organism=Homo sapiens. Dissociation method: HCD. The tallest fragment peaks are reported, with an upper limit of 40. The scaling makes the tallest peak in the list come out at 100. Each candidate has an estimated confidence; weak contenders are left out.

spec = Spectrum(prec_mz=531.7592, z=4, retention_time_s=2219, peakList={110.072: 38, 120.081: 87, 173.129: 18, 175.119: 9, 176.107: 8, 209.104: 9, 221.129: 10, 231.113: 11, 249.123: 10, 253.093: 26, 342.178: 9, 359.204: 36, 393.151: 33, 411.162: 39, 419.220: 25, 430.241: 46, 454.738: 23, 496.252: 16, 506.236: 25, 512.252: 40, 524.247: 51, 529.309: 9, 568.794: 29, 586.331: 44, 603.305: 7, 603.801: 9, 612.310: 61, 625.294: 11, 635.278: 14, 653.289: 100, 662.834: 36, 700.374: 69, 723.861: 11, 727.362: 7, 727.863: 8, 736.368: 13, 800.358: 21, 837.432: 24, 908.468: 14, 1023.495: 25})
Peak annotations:
ion	m/z
b6	653.289
immonium F	120.081
y7	700.374
y12^2	612.310
b5	524.247
y4	430.241
y6	586.331
y10^2	512.252
b4	411.162
immonium H	110.072
y3	359.204
y13^2	662.834
b4-H2O	393.151
y11^2	568.794
b2	253.093
y8^2	419.220
b5-H2O	506.236
y10	1023.495
y8	837.432
y9^2	454.738
b7	800.358
a5	496.252
y9	908.468
b6-H2O	635.278
y14^2	736.368
a6	625.294
int. FT-H2O	231.113
int. FT	249.123
int. FT-CO	221.129
y1	175.119
y3-NH3	342.178
y5	529.309
int. AH	209.104
y12-NH3^2	603.801
y14-H2O^2 isotope	727.863
y12-H2O^2	603.305
y14-H2O^2	727.362
Call: HDGTIEFTSIDAHNGVAPSR (firm, 99%)
PTMs: none; Molecular formula: C90H138N28O32; Calculated mass: 2123.0032 Da; Error: +2.1 ppm; Share of listed intensity explained: 97%; Bonds covered: 16 of 19; Protein: Serine/threonine-protein kinase VRK1 (VRK1, Q99986); Protein positions: 221-240; Taxon: Homo sapiens